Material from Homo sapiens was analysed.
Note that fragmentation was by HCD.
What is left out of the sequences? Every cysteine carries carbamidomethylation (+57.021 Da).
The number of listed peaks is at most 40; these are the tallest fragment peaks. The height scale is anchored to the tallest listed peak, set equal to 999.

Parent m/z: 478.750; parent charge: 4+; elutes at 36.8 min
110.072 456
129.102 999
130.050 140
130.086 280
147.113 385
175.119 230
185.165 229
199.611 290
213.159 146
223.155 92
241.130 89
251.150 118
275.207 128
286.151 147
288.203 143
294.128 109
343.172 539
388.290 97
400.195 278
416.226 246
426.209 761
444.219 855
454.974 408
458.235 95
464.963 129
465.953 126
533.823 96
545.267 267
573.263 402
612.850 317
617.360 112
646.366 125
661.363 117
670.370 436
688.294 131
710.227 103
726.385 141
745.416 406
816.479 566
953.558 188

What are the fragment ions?
147.113 [y1+ +K], 275.207 [y2+ +K], 388.290 [y3+ +L], 646.366 [y5+ +EE], 816.479 [y7+ +GI], 953.558 [y8+ +H], 533.823 [y9++ +L], 612.850 [y11++ +SA], 670.370 [y12++ +D], 286.151 [b2+ +RE], 343.172 [b3+ +G], 444.219 [b4+ +T], 573.263 [b5+ +E], 688.294 [b6+ +D], 129.102 [y1-H2O+], 130.086 [y1-NH3+], 661.363 [y12-H2O++], 726.385 [y13-NH3++], 426.209 [b4-H2O+], 416.226 [a4+], 545.267 [a5+], 223.155 [int LH-CO], 251.150 [int LH], 110.072 [imm(H)]

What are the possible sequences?
REGTEDSALHGIEELKK
Confidence: firm, 99%

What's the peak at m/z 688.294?
The peak at m/z 688.294 comes from b6+, that is, the first 6 residues (REGTED), charge 1+.

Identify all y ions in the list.
y1, y2, y3, y5, y7, y8, y9, y11 and y12.